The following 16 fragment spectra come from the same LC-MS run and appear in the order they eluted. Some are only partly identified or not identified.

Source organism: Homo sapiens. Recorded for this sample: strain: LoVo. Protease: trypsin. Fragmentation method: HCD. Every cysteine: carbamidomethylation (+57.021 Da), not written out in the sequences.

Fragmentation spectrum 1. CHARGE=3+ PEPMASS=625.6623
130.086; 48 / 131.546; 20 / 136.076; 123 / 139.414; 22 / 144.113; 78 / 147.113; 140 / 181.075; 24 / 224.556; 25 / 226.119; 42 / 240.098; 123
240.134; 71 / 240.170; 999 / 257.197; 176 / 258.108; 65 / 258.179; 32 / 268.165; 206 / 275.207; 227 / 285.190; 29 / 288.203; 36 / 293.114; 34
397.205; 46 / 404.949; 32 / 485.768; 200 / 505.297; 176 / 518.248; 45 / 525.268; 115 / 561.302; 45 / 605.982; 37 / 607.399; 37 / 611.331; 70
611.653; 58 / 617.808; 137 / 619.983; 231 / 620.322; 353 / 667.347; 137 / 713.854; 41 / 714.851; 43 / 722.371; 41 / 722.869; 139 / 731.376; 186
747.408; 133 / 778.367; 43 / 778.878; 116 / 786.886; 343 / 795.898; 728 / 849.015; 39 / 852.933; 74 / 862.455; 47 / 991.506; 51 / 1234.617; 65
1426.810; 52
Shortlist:
1. [Carbamyl]-KIEQVDKEDEITEKK - 0.99
Order taken from the database: K1-I2, D6-K7, D9-I11, T12-E13
Fragment ions: 130.086 (y1-NH3); 144.113 (a1); 147.113 (y1); 240.098 (int. EQ-H2O); 257.197 (a2); 258.108 (int. EQ); 258.179 (y2-NH3); 268.165 (b2-NH3); 275.207 (y2); 285.190 (b2); 397.205 (b3-NH3); 505.297 (y4); 525.268 (b4-NH3); 617.808 (y10^2); 619.983 (precursor-NH3^3); 620.322 (precursor-NH3^3+i); 667.347 (y11^2); 722.371 (y12-H2O^2); 722.869 (y12-NH3^2); 731.376 (y12^2); 786.886 (y13-H2O^2); 795.898 (y13^2); 862.455 (y7); 991.506 (y8); 1234.617 (y10)

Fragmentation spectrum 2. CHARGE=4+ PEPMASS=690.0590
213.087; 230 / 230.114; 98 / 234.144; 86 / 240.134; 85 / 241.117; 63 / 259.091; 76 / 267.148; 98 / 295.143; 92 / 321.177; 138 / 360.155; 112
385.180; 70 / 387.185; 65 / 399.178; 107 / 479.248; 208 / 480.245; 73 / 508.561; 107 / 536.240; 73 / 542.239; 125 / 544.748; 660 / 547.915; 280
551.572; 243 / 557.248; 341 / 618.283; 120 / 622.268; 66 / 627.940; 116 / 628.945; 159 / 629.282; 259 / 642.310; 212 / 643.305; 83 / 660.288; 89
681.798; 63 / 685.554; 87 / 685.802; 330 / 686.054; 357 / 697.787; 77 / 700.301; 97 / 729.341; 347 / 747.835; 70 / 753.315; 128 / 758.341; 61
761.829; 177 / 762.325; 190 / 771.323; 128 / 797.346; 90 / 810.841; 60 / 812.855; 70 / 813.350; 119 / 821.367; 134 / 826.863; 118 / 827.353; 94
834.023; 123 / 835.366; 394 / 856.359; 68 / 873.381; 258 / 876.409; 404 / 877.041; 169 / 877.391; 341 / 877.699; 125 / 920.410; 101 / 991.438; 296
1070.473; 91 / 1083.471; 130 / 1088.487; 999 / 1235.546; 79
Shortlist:
1. KEELEEDHKCSHFPDFSYSASSK - 0.99
Order taken from the database: E5-D7, H8-H12, S19-A20, S22-K23
Fragment ions: 213.087 (int. PD); 234.144 (y2); 240.134 (b2-H2O); 241.117 (b2-NH3); 259.091 (int. EE); 321.177 (y3); 360.155 (int. FPD); 387.185 (b3); 479.248 (y5); 536.240 (y10-NH3^2); 544.748 (y10^2); 557.248 (b13^3); 618.283 (y11^2); 627.940 (b15^3); 628.945 (y16^3); 629.282 (y16^3+i); 642.310 (y6); 685.554 (precursor-H2O^4); 685.802 (precursor-NH3^4); 686.054 (precursor-NH3^4+i); 729.341 (y7); 753.315 (y19^3); 761.829 (b12^2); 762.325 (b12^2+i); 826.863 (b13-NH3^2); 834.023 (y21^3); 835.366 (b13^2); 856.359 (b7-NH3); 873.381 (b7); 876.409 (y8); 877.041 (y22^3); 991.438 (y9); 1070.473 (y10-H2O); 1088.487 (y10); 1235.546 (y11)

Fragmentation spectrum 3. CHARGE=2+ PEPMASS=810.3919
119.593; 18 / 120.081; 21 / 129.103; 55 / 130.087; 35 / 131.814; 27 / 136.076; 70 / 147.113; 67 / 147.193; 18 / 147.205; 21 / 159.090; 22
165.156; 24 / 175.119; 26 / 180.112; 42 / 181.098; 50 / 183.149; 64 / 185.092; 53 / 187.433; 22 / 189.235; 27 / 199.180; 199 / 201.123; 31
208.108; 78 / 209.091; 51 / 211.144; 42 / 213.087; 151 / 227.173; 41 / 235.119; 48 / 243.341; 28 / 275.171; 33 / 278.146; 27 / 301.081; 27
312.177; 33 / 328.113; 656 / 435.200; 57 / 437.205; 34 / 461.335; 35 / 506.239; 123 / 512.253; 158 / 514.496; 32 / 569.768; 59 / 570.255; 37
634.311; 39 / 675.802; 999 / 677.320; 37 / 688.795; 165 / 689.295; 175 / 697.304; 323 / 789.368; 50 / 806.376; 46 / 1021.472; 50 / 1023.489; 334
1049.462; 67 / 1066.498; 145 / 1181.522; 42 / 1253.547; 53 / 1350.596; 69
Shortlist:
1. [Carbamyl]-LLPDDPYEKACQK - 0.99
Order taken from the database: L1-L2, P6-K9
Fragment ions: 129.103 (a1); 130.087 (y1-NH3); 136.076 (imm Y); 147.113 (y1); 183.149 (int. LP-CO); 185.092 (int. PD-CO); 211.144 (int. LP); 213.087 (int. PD); 275.171 (y2); 328.113 (int. PDD); 435.200 (y3); 506.239 (y4); 512.253 (y8^2); 569.768 (y9^2); 675.802 (y11^2); 1023.489 (y8); 1253.547 (y10); 1350.596 (y11)

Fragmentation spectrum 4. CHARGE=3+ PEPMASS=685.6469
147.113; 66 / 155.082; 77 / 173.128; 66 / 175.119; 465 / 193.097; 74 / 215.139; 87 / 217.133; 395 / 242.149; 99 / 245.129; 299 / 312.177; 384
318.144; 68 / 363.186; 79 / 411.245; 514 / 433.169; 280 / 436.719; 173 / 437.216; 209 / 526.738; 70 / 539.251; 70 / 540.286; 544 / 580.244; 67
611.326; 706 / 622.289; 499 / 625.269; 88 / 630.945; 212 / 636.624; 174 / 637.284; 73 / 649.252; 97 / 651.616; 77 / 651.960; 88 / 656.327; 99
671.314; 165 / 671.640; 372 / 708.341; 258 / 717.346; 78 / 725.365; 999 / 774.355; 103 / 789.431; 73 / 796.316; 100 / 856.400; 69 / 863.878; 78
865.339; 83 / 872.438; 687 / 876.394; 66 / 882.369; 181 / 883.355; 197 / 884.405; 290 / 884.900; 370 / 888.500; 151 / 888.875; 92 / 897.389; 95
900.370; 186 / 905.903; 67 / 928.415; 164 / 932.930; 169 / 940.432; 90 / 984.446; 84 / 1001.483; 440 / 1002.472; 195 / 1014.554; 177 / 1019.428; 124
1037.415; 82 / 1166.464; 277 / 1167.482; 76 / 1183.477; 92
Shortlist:
1. [Carbamyl]-FPGYDSESKEFNAEVHR - 0.99
Order taken from the database: G3-Y4, D5-K9
Fragment ions: 155.082 (int. PG); 175.119 (y1); 312.177 (y2); 318.144 (int. PGY); 363.186 (y6^2); 411.245 (y3); 433.169 (int. PGYD); 436.719 (y7^2); 437.216 (int. AEVH); 540.286 (y4); 611.326 (y5); 622.289 (y16^3); 708.341 (y6-NH3); 725.365 (y6); 774.355 (y13^2); 872.438 (y7); 884.405 (y15^2); 884.900 (y15^2+i); 932.930 (y16^2); 984.446 (y8-NH3); 1001.483 (y8); 1037.415 (b9-NH3); 1166.464 (b10-NH3); 1183.477 (b10)

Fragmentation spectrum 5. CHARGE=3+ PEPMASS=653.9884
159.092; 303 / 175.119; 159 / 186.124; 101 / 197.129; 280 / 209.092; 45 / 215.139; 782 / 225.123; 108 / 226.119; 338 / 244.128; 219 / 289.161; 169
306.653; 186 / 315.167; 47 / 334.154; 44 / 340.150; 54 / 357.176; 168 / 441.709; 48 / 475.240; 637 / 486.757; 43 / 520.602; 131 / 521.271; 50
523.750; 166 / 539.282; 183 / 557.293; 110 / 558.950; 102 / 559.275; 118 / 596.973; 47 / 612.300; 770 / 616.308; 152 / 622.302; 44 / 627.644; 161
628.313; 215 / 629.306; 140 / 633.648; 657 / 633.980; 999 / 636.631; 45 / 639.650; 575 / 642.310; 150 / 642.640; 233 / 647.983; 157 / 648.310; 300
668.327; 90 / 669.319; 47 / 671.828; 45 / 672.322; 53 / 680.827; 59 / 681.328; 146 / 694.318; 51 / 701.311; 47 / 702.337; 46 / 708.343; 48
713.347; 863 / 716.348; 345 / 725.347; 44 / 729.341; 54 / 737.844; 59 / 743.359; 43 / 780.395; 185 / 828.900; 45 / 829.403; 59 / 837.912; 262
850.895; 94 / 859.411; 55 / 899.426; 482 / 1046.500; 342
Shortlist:
1. [Carbamyl]-EIDKAEGKFWTHWNR - 0.99
Order taken from the database: E1-I2, G7-K8
Fragment ions: 159.092 (imm W); 175.119 (y1); 186.124 (int. GK); 244.128 (int. DK); 289.161 (y2); 306.653 (y4^2); 315.167 (int. DKA); 334.154 (int. FW); 357.176 (y5^2); 475.240 (y3); 520.602 (y12^3); 523.750 (y7^2); 612.300 (y4); 616.308 (y9^2); 647.983 (precursor-H2O^3); 648.310 (precursor-NH3^3); 671.828 (y10-H2O^2); 672.322 (y10-NH3^2); 680.827 (y10^2); 713.347 (y5); 716.348 (y11^2); 729.341 (b6); 743.359 (b12^2); 780.395 (y12^2); 828.900 (y13-H2O^2); 829.403 (y13-NH3^2); 837.912 (y13^2); 899.426 (y6); 1046.500 (y7)

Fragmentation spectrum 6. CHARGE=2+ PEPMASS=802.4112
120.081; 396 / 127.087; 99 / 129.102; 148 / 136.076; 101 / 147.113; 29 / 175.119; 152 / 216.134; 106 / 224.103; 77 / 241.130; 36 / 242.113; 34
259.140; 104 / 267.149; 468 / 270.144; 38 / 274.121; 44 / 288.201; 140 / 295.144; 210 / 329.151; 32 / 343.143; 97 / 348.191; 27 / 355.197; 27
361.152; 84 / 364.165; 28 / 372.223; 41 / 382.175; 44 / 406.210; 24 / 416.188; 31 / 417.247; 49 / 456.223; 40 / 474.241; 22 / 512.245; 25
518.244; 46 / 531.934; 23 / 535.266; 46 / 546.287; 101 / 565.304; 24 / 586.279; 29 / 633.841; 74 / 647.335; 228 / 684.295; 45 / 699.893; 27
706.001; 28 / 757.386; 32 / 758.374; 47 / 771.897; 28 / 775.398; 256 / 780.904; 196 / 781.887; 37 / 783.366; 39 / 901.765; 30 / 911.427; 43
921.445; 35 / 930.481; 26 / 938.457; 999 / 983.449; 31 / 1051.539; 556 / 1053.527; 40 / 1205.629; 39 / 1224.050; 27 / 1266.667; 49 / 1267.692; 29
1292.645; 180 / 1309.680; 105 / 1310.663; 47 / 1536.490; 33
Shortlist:
1. FFSK[Carbamyl]IYQTEELR - 0.90
2. [Carbamyl]-FFSKIYQTEELR - 0.10
Same sequence; the site is what is uncertain.
Order taken from the database: none
Fragment ions, taking the likeliest candidate: 120.081 (imm F); 136.076 (imm Y); 175.119 (y1); 241.130 (int. SK[Carbamyl]-H2O); 259.140 (int. SK[Carbamyl]); 267.149 (a2); 288.201 (y2); 295.144 (b2); 364.165 (b3-H2O); 372.223 (int. SK[Carbamyl]I); 382.175 (b3); 406.210 (b6-H2O^2); 417.247 (y3); 535.266 (b4-H2O); 546.287 (y4); 647.335 (y5); 757.386 (y6-H2O); 758.374 (y6-NH3); 775.398 (y6); 938.457 (y7); 1051.539 (y8); 1292.645 (y10-NH3); 1309.680 (y10)

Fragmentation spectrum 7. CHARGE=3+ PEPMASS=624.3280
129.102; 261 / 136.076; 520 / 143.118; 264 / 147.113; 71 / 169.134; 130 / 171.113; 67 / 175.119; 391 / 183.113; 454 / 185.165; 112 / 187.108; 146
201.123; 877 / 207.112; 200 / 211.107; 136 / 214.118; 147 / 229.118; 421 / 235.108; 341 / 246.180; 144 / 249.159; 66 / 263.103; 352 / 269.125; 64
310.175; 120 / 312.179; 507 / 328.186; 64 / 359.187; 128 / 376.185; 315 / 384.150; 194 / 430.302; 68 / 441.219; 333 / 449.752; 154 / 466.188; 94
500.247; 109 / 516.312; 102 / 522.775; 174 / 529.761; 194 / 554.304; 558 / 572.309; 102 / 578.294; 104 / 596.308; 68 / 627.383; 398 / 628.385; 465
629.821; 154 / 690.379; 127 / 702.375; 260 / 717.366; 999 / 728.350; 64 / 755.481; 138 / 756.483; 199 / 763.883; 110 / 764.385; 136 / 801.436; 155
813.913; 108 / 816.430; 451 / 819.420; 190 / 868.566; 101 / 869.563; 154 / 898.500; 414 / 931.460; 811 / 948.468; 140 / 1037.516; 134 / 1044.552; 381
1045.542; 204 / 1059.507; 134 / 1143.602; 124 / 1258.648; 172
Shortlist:
1. [Carbamyl]-EVVNKDVLDVYIEHR - 0.55
2. EVVNK[Carbamyl]DVLDVYIEHR - 0.45
Same sequence; the site is what is uncertain.
Fragment ions, taking the likeliest candidate: 136.076 (imm Y); 175.119 (y1); 312.179 (y2); 328.186 (int. DVL); 359.187 (y5^2); 441.219 (y3); 522.775 (y8^2); 554.304 (y4); 572.309 (y9^2); 596.308 (b5-NH3); 629.821 (y10^2); 717.366 (y5); 728.350 (b6); 816.430 (y6); 931.460 (y7); 1037.516 (b9-H2O); 1044.552 (y8); 1143.602 (y9); 1258.648 (y10)

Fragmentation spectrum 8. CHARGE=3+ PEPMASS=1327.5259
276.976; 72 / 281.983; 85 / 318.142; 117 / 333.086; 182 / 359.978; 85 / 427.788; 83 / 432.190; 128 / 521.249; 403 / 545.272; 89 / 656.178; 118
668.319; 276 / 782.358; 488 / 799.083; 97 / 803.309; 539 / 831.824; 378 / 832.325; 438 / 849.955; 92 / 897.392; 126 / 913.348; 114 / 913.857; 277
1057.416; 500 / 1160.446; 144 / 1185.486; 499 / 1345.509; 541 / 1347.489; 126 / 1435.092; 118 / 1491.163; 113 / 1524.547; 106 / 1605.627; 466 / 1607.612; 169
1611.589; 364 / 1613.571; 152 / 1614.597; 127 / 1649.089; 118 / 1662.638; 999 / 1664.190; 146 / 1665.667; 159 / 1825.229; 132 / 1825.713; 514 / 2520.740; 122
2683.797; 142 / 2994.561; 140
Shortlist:
1. GDCYCGQCICHLSPYGNIYGPYCQCDNFSCVR - 0.90
Order taken from the database: G1-C3, Y4-C5, G6-L12, P14-I18, P21-Y22, S29-R32
Fragment ions: 318.142 (int. PYG); 333.086 (b3); 432.190 (int. PYGN); 521.249 (y4); 545.272 (int. PYGNI); 656.178 (b5); 668.319 (y5); 782.358 (y6); 803.309 (y12^2); 831.824 (y13^2); 832.325 (y13^2+i); 897.392 (y7); 913.348 (y14^2); 1057.416 (y8); 1185.486 (y9); 1345.509 (y10); 1524.547 (b12); 1605.627 (y12); 1611.589 (b13); 1662.638 (y13); 1825.713 (y14)

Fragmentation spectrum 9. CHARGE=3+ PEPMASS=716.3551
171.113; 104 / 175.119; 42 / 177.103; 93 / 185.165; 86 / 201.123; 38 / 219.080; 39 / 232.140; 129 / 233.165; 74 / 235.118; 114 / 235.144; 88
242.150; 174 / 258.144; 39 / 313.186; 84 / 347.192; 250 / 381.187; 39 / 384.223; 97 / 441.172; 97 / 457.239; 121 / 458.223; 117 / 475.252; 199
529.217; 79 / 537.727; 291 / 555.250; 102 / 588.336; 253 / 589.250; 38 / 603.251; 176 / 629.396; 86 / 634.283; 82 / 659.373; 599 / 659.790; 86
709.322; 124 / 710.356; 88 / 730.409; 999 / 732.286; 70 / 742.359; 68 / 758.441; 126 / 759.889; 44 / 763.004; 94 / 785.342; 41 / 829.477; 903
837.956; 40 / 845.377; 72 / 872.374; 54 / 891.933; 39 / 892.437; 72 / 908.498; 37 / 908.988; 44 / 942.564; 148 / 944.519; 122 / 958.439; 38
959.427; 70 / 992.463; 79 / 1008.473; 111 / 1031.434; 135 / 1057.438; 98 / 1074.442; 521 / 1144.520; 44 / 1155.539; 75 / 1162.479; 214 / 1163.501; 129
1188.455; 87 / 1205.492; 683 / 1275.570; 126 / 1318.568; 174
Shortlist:
1. [Carbamyl]-STDHPKYSDMIVAAIQAEK - 0.95
Order taken from the database: S1-K6, Y7-S8, A17-K19
Fragment ions: 171.113 (int. VA); 235.118 (int. HP); 242.150 (int. IQ); 258.144 (y2-H2O); 313.186 (int. AIQ); 347.192 (y3); 384.223 (int. AAIQ); 457.239 (y4-H2O); 458.223 (y4-NH3); 475.252 (y4); 529.217 (b9-NH3^2); 537.727 (b9^2); 588.336 (y5); 603.251 (b10^2); 659.373 (y6); 659.790 (b11^2); 709.322 (b6); 710.356 (precursor-H2O^3); 730.409 (y7); 829.477 (y8); 891.933 (b16-H2O^2); 892.437 (b16-H2O^2+i); 942.564 (y9); 959.427 (b8); 992.463 (b18-NH3^2); 1057.438 (b9-NH3); 1074.442 (b9); 1188.455 (b10-NH3); 1205.492 (b10); 1318.568 (b11)

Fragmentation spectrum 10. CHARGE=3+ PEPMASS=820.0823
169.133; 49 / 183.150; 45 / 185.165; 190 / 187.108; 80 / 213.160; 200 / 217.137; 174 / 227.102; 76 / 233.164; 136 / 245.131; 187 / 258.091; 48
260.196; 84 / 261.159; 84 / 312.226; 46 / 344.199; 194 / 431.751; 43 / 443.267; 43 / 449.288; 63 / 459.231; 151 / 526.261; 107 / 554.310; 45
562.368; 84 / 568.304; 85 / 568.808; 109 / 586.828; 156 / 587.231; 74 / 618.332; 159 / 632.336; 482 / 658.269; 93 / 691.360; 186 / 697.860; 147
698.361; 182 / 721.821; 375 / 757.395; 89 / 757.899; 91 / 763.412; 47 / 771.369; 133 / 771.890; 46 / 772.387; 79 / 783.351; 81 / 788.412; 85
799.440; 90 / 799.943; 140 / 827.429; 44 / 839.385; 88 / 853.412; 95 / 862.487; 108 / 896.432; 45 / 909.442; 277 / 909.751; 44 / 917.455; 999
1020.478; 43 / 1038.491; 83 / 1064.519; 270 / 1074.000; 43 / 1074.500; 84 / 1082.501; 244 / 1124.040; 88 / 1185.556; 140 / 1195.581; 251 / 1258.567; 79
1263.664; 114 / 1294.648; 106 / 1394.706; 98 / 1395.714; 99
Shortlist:
1. LVVHLYHLCQMFPESASDAIK - 0.99
Order taken from the database: L1-V2, Y6-H7, L8-C9, P13-E14, S15-A19, I20-K21
Fragment ions: 185.165 (a2); 213.160 (b2); 227.102 (int. PE); 260.196 (y2); 312.226 (b3); 431.751 (b7^2); 449.288 (b4); 459.231 (y9^2); 562.368 (b5); 568.304 (b9^2); 568.808 (b9^2+i); 587.231 (int. PESASD); 632.336 (b10^2); 691.360 (y7); 697.860 (b11^2); 698.361 (b11^2+i); 862.487 (b7); 917.455 (y9); 1064.519 (y10); 1074.000 (y18^2); 1074.500 (y18^2+i); 1195.581 (y11); 1263.664 (b10); 1394.706 (b11); 1395.714 (b11+i)

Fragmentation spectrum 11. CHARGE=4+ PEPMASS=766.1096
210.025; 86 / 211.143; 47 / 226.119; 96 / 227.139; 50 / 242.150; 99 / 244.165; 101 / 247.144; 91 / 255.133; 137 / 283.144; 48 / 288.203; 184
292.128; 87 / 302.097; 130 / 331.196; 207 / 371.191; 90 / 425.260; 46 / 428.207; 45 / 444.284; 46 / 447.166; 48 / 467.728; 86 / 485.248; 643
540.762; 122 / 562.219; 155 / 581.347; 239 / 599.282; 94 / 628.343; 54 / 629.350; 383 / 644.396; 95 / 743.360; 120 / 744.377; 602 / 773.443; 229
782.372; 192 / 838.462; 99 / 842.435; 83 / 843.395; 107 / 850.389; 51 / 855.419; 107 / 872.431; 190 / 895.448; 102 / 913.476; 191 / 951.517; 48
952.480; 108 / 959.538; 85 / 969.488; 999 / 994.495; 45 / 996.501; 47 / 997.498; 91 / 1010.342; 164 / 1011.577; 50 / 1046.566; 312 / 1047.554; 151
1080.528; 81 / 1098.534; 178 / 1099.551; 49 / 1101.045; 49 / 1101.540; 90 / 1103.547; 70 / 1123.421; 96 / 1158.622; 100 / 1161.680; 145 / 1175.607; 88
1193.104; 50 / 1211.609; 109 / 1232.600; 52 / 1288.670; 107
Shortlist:
1. GEDSGCAALGDCKPLTAFLEPQN[Deamidated]GFLHR - 0.90
Order taken from the database: G1-D3, S4-A7, A8-L9, G10-F18, G24-F25, L26-R28
Fragment ions: 211.143 (int. PL); 226.119 (int. PQ); 242.150 (int. ALG); 302.097 (b3); 425.260 (y3); 428.207 (y7-NH3^2); 485.248 (y8^2); 540.762 (y9-H2O^2); 629.350 (y5); 744.377 (y6); 855.419 (y7-NH3); 872.431 (y7); 969.488 (y8); 1080.528 (y9-H2O); 1098.534 (y9); 1101.045 (y19^2); 1101.540 (y19^2+i); 1193.104 (y21^2); 1211.609 (y10)

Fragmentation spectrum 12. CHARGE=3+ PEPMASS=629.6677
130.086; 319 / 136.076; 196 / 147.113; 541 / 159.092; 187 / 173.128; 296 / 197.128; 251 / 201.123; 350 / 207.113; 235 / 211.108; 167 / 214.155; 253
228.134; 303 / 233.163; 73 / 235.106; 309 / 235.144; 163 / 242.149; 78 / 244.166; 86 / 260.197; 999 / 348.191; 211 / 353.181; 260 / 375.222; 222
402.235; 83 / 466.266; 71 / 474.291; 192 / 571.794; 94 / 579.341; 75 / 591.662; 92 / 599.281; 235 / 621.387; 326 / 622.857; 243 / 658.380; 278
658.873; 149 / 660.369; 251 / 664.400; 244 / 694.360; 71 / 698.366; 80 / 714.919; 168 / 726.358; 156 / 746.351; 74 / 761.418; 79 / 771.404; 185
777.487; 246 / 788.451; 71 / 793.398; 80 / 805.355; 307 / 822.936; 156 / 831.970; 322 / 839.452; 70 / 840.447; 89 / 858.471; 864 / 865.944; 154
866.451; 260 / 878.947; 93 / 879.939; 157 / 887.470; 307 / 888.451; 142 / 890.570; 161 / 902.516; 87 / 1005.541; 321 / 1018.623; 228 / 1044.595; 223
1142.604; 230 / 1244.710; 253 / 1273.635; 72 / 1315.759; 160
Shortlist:
1. [Carbamyl]-LSEKIMHFPTWVDLK - 0.99
Order taken from the database: S2-I5
Fragment ions: 130.086 (y1-NH3); 147.113 (y1); 159.092 (imm W); 260.197 (y2); 375.222 (y3); 474.291 (y4); 599.281 (int. PTWVD); 660.369 (y5); 761.418 (y6); 858.471 (y7); 865.944 (y14^2); 866.451 (y14^2+i); 1005.541 (y8); 1142.604 (y9); 1273.635 (y10)
Looks chimeric with: QIQLLLQYLK, 2+, precursor 630.39. Ions: 242.149 (b2); 664.400 (y5); 777.487 (y6); 890.570 (y7); 1018.623 (y8)

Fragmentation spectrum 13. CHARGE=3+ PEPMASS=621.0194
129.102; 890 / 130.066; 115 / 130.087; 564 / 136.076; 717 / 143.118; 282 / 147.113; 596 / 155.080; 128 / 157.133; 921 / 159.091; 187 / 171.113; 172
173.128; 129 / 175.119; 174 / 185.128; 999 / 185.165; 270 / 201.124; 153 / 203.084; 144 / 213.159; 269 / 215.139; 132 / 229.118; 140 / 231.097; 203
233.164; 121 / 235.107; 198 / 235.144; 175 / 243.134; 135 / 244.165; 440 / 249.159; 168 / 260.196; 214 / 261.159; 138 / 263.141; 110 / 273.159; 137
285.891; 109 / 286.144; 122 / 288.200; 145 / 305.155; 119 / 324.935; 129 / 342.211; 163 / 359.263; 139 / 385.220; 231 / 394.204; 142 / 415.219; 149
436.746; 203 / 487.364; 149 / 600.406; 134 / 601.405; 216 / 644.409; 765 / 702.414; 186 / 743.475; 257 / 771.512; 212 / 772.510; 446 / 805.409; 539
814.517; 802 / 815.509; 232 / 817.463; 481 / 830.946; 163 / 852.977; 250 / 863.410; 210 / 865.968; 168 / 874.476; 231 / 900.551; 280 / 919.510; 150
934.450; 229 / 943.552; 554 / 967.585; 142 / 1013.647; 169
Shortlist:
1. [Carbamyl]-IATEKDFLEAVNKVIK - 0.98
Order taken from the database: T3-E4, K5-F7, A10-V11
Fragment ions: 129.102 (a1); 130.087 (y1-NH3); 147.113 (y1); 260.196 (y2); 359.263 (y3); 487.364 (y4); 601.405 (y5); 702.414 (y12^2); 771.512 (y7); 817.463 (y14^2); 852.977 (y15^2); 900.551 (y8); 1013.647 (y9)

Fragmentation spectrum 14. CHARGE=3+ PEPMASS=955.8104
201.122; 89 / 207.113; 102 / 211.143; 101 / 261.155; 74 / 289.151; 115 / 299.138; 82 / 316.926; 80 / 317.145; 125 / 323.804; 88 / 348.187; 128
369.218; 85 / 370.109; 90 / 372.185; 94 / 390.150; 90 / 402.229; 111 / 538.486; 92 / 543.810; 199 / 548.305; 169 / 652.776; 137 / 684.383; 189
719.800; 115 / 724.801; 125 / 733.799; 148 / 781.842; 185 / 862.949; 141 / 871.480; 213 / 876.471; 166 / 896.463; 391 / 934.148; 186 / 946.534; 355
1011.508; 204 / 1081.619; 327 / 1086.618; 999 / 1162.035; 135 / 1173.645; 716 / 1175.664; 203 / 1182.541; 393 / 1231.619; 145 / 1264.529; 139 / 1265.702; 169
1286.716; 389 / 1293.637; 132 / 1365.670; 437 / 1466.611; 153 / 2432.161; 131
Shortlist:
1. TSGAPSSWHSSSMYLLSPLNTLSISNK - 0.90
Order taken from the database: T1-A4, P5-Y14, P18-L19, N20-L22, S23-I24, N26-K27
Fragment ions: 261.155 (y2); 289.151 (a4); 299.138 (b4-H2O); 317.145 (b4); 348.187 (y3); 543.810 (y10^2); 548.305 (y5); 724.801 (b14-H2O^2); 733.799 (b14^2); 876.471 (y8); 1086.618 (y10); 1173.645 (y11); 1286.716 (y12); 1466.611 (b14)

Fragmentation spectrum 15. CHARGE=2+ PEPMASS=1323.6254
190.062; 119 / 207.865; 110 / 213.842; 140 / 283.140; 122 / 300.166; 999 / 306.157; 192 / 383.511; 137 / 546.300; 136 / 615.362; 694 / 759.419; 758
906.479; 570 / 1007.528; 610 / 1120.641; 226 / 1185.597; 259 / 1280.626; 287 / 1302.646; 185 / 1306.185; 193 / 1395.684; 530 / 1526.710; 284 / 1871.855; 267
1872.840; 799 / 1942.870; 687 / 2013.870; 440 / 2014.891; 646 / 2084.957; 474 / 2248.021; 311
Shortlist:
1. [Carbamyl]-AGKVYAAATEDMDCLTFGSPVLMR - 0.98
Order taken from the database: A1-K3, T9-D11, C14-L15, G18-S19, P20-L22, M23-R24
Fragment ions: 283.140 (b3-NH3); 300.166 (b3); 306.157 (y2); 615.362 (y5); 759.419 (y7); 906.479 (y8); 1007.528 (y9); 1280.626 (y11); 1395.684 (y12); 1526.710 (y13); 1871.855 (y16); 1942.870 (y17); 2013.870 (y18); 2014.891 (b19-NH3); 2084.957 (y19); 2248.021 (y20)

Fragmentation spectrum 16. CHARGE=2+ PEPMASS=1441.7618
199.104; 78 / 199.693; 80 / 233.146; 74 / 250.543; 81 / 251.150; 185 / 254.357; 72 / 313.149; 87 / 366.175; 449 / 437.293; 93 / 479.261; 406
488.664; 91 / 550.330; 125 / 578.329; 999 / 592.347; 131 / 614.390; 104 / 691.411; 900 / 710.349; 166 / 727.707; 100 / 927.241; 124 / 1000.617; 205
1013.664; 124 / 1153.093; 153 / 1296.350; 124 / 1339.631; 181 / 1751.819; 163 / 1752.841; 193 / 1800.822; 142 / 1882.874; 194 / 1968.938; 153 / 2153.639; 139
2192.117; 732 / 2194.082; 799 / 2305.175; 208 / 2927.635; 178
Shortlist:
1. LHDLVLPLVMGVQQGEVLGSSPYTSSR - 0.90
Order taken from the database: L1-H2, P7-V9, M10-Q14, G15-S21, P22-R27
Fragment ions: 251.150 (b2); 366.175 (b3); 479.261 (b4); 550.330 (a5); 578.329 (b5); 691.411 (b6); 710.349 (y6); 1000.617 (b9); 1153.093 (y22^2); 1339.631 (y13); 1882.874 (y18); 2192.117 (y21); 2305.175 (y22)